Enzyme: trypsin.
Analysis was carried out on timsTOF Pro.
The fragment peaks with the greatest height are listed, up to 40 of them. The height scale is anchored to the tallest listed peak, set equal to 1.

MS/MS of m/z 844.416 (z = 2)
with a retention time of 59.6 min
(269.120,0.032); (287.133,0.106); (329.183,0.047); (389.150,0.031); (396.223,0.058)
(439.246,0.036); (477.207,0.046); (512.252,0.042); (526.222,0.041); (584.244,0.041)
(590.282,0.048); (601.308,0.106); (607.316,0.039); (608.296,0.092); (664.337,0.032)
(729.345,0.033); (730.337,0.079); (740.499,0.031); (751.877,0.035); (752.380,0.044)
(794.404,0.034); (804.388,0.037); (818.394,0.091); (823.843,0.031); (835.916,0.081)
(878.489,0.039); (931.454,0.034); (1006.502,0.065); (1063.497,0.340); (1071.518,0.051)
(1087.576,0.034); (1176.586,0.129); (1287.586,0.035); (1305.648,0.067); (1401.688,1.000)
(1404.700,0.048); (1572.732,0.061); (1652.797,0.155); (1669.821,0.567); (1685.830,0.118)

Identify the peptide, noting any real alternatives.
- (+57.02)-QTPGAIGYIEYGYAK: 90%

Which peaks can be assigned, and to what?
y5+ at 601.308 | y6+ +E at 730.337 | y8+ +YI at 1006.502 | y9+ +G at 1063.497 | y10+ +I at 1176.586 | y13+ +PGA at 1401.688 | y14++ +T at 751.877 | b2+ +(+57.02)-QT at 287.133 | b5+ +PGA at 512.252 | b2-H2O+ at 269.120 | b6-H2O+ at 607.316 | b6-NH3+ at 608.296 | b7-H2O+ at 664.337 | precursor-NH3++ at 835.916 | int PGAIG at 396.223 | y14++ 13C at 752.380